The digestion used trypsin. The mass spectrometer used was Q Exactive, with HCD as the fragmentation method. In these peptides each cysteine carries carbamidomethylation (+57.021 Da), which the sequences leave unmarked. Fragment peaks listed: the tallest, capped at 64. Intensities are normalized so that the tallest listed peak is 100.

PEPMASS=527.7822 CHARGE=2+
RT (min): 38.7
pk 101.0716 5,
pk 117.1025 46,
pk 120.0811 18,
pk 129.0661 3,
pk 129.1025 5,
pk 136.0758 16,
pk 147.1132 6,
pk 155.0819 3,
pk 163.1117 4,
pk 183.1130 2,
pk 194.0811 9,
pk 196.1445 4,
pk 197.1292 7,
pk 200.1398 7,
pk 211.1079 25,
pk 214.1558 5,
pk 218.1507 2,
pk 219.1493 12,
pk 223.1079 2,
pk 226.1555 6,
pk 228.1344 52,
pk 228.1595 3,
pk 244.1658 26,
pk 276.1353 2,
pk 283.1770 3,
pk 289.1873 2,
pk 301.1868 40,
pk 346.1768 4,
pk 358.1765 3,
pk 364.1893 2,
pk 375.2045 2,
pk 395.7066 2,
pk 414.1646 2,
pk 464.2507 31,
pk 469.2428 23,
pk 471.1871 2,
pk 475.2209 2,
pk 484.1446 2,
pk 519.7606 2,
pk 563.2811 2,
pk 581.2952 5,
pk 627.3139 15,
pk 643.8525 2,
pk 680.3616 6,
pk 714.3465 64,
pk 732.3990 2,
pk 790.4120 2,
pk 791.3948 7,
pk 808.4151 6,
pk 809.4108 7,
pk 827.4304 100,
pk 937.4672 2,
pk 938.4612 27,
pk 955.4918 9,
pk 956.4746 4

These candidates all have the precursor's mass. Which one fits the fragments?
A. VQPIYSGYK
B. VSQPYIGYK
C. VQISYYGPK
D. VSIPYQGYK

Option C.

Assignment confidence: secure, 99%
Identified fragments: 101.0716 [imm(Q)], 129.1025 [y1-18], 136.0758 [imm(Y)], 147.1132 [y1], 155.0819 [internal-GP], 200.1398 [a2], 211.1079 [b2-17], 226.1555 [y2-18], 228.1344 [b2], 244.1658 [y2], 283.1770 [y3-18], 301.1868 [y3], 346.1768 [internal-ISY-18], 364.1893 [internal-ISY], 414.1646 [internal-SYY], 464.2507 [y4], 469.2428 [y8-18^2], 471.1871 [internal-SYYG], 627.3139 [y5], 714.3465 [y6], 827.4304 [y7], 938.4612 [y8-17], 955.4918 [y8]